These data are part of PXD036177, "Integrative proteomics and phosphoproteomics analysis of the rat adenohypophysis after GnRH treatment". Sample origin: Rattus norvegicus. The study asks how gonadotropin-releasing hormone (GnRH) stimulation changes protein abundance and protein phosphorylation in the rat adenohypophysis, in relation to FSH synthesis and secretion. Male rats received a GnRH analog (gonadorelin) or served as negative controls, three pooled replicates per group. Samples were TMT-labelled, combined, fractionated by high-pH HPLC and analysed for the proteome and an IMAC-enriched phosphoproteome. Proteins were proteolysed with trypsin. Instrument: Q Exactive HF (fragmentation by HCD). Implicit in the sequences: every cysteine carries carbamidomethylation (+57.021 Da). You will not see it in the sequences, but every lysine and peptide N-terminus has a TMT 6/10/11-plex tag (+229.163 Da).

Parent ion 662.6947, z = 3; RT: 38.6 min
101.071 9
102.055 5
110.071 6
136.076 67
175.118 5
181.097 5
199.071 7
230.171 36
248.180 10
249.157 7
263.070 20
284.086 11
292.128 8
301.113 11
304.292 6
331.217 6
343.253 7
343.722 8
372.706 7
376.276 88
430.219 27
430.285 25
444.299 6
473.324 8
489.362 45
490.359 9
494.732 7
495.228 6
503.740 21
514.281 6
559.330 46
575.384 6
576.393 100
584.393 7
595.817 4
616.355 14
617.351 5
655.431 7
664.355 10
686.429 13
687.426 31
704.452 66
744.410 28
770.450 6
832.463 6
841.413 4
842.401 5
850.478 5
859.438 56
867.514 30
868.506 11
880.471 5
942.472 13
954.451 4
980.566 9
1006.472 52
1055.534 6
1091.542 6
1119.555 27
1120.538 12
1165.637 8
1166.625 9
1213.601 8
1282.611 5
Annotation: y1+ +K at 376.276, y2+ +L at 489.362, y3+ +S at 576.393, y4+ +Q at 704.452, y5+ +Y at 867.514, b1+ +T at 331.217, b2+ +V at 430.285, b3+ +E at 559.330, b4+ +G at 616.355, b5+ +Q at 744.410, b6+ +D at 859.438, b7+ +M(+15.99) at 1006.472, b8+ +L at 1119.555, b9+ +Y at 1282.611, y4-NH3+ at 687.426, y4-H2O++ at 343.722, b7-CH4SO+ at 942.472, int(DM(+15.99)) at 263.070, int(YQ) at 292.128, int(GQD) at 301.113, Q immonium at 101.071, E immonium at 102.055, Y immonium at 136.076, tag ion at 230.171
Candidate: TVEGQDM(+15.99)LYQSLK
P(correct): 0.99
Next best: none
Formula: C81[13C]8H146N18[15N]2O28S; Monoisotopic mass: 1985.0545 Da; Mass error: +3.9 ppm; Backbone bonds with an ion: 12 of 12; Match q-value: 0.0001; Protein: AP-1 complex subunit beta-1 (Ap1b1, P52303); Position in protein: 892-904; Observed mass: 1985.062 Da; Order not fixed by the main ion series: none